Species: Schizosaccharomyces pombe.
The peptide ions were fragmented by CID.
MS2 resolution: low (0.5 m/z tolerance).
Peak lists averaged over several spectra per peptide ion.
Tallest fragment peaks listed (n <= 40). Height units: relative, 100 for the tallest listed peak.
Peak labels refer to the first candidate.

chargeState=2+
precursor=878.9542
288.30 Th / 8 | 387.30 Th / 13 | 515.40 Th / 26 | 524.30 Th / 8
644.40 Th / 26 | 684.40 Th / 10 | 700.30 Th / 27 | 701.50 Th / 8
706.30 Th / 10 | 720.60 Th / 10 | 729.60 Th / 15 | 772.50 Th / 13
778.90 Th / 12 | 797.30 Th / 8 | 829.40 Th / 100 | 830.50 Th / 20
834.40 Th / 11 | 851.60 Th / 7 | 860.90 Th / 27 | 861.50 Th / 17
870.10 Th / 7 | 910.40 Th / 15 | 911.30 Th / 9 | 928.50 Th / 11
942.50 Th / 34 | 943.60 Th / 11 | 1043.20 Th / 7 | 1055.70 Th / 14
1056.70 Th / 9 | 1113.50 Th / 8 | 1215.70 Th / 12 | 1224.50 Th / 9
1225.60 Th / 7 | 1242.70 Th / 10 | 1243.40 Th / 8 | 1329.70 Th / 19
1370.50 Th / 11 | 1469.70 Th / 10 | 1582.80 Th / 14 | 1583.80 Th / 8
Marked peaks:
- y2, 288.30
- y3, 387.30
- y5, 515.40
- b5-H2O, 524.30
- y6, 644.40
- b6-H2O, 684.40
- y13-H2O²⁺, 720.60
- y13²⁺, 729.60
- y7, 772.50
- y14²⁺, 778.90
- b7-H2O, 797.30
- y8, 829.40
- y8 iso1, 830.50
- precursor-H2O²⁺, 870.10
- b8-H2O, 910.40
- b8-H2O iso1, 911.30
- b8, 928.50
- y9, 942.50
- y9 iso1, 943.60
- y10, 1055.70
- y10 iso1, 1056.70
- b10, 1113.50
- y11, 1215.70
- b11-H2O, 1224.50
- b11, 1242.70
- y12, 1329.70
- b14, 1469.70
- b15, 1582.80
- b15 iso1, 1583.80
Possible peptides:
#1 EAVQNC(+57.02)LLGQEGAVIR (confidence 0.99)
Chemical formula: C73H125N23O25S; Calculated monoisotopic mass: 1755.8938 Da; Bonds covered: 13 of 15; Source protein: Small ribosomal subunit protein uS11m (mrps18, O13882); Location: 183-198; Species: Schizosaccharomyces pombe; Order not fixed by the main ion series: E1-A2, G12-A13